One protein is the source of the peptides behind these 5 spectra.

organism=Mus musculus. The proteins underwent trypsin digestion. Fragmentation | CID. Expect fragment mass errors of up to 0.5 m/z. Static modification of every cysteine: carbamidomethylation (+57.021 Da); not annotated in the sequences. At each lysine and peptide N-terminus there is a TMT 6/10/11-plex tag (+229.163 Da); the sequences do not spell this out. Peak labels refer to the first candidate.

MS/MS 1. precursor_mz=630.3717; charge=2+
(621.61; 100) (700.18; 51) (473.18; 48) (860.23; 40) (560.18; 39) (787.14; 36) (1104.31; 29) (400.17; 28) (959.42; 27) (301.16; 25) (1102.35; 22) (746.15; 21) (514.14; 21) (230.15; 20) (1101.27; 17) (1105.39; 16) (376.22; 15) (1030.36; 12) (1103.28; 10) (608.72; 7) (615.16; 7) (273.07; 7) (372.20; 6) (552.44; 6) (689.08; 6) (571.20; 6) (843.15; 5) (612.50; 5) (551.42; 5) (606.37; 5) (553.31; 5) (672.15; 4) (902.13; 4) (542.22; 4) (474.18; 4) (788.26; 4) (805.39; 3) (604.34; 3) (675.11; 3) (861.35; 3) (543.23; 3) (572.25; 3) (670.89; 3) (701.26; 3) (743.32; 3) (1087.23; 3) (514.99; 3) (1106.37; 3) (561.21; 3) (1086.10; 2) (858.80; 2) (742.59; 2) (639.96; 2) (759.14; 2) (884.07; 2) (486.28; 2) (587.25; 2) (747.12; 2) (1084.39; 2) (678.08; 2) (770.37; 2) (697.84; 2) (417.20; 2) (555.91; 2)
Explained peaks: 273.07 a1, 301.16 b1, 372.20 a2, 376.22 y1, 400.17 b2, 473.18 y2, 474.18 y2 isotope, 486.28 a3, 514.14 b3, 514.99 b3 isotope, 542.22 y3-H2O, 560.18 y3, 561.21 y3 isotope, 571.20 b4, 621.61 p-H2O^2+, 700.18 b5, 701.26 b5 isotope, 746.15 y5, 747.12 y5 isotope, 770.37 b6-NH3, 787.14 b6, 788.26 b6 isotope, 860.23 y6, 861.35 y6 isotope, 959.42 y7
Suggested sequence: AVNGESPK
Conf.: 99%
Other contenders: none

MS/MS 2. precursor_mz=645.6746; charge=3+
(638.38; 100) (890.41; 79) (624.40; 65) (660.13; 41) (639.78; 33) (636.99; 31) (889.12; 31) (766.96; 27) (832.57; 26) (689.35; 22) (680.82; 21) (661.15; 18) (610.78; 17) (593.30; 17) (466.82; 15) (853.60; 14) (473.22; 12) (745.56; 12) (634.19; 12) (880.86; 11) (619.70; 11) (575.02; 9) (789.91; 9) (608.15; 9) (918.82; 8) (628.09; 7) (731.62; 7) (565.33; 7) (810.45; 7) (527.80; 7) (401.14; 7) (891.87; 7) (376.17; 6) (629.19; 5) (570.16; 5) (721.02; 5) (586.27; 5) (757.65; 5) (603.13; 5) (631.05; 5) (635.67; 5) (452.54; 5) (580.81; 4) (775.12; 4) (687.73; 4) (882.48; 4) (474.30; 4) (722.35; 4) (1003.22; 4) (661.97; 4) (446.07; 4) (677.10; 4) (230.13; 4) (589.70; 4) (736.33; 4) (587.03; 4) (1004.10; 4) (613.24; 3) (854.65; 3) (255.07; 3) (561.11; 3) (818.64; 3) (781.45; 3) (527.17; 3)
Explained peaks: 466.82 b4^2+, 580.81 b6^2+, 638.38 b7^2+, 639.78 p-H2O^3+, 660.13 y6, 661.15 y6 isotope, 680.82 y10^2+, 731.62 b9^2+, 745.56 y11^2+, 766.96 b10^2+, 832.57 b11^2+, 880.86 b12^2+
Suggested sequence: SEEKPMDVSAMPR
Conf.: 99%
Other contenders: none

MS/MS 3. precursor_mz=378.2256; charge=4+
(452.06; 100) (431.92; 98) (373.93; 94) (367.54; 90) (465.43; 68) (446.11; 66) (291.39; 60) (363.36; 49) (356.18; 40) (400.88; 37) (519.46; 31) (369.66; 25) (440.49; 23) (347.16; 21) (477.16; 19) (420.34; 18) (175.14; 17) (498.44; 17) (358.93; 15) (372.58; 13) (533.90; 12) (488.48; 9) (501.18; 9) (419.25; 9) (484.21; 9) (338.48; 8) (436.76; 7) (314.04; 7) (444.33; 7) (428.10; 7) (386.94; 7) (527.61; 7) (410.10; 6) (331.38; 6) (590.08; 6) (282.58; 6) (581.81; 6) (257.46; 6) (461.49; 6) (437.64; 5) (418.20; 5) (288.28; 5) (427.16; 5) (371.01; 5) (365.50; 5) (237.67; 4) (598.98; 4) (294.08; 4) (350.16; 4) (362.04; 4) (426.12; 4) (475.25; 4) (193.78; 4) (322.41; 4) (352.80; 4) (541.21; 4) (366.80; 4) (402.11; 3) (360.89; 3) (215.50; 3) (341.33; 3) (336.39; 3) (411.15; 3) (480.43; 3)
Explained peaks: 175.14 y1, 291.39 y4^2+, 356.18 y5^2+ or b7^3+, 373.93 p-H2O^4+, 400.88 b5^2+, 420.34 y6^2+, 444.33 y3, 446.11 b9^3+, 465.43 b6^2+, 477.16 y7^2+, 533.90 b7^2+
Suggested sequence: RATLEEHLRR
Conf.: 99%
Other contenders: none

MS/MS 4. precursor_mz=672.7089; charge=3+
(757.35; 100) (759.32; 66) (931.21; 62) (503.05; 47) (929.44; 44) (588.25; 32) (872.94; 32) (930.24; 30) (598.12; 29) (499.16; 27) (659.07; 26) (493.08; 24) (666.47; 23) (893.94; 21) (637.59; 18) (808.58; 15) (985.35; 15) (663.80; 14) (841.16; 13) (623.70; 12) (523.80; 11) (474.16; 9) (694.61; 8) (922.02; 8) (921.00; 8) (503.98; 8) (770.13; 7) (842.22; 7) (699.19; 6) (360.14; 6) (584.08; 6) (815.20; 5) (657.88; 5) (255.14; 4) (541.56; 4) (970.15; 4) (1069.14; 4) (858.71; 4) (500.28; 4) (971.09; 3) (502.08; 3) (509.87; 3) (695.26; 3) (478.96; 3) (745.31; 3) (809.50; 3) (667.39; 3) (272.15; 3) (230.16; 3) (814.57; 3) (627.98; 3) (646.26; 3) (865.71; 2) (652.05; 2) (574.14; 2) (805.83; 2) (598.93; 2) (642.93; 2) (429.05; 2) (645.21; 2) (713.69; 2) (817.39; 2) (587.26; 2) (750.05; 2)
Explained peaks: 272.15 y2, 360.14 a2, 474.16 b5^2+, 499.16 y4, 500.28 y4 isotope, 503.05 b3, 503.98 b3 isotope, 523.80 b6^2+, 588.25 b7^2+, 623.70 b8^2+, 659.07 b9^2+, 666.47 p-H2O^3+, 694.61 b10^2+, 699.19 y6, 757.35 y12^2+, 759.32 b11^2+, 770.13 y7, 808.58 b12^2+, 841.16 y8, 842.22 y8 isotope, 872.94 b13^2+, 929.44 b5-H2O, 930.24 b5-H2O isotope
Suggested sequence: GTDSKVEAAAEVQPR
Conf.: 99%
Other contenders: none

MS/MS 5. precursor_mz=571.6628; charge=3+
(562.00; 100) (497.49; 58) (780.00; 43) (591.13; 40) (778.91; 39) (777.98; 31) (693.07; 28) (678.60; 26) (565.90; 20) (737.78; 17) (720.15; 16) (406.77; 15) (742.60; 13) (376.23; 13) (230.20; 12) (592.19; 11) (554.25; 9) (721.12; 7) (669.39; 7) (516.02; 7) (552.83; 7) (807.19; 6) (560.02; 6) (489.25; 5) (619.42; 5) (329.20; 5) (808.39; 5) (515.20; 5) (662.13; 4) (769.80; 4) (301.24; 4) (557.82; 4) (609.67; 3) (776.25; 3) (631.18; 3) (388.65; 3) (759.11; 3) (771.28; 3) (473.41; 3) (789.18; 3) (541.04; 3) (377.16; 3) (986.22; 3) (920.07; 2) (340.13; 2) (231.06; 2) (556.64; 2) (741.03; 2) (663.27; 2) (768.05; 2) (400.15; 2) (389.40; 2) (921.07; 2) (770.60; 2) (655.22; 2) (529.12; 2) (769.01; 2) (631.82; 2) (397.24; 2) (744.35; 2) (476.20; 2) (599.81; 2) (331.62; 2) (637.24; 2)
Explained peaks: 329.20 b1, 376.23 y1, 377.16 y1 isotope, 497.49 y6^2+, 515.20 y2-NH3, 562.00 y7^2+, 565.90 p-H2O^3+, 591.13 b3 or b8^2+, 619.42 y8^2+, 669.39 b9^2+, 693.07 y9^2+, 720.15 b4, 721.12 b4 isotope, 776.25 y4-NH3, 807.19 b5
Suggested sequence: VFDESLNFRK
Conf.: 99%
Other contenders: none

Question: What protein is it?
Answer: Centrosomal protein of 170 kDa (Cep170, Q6A065).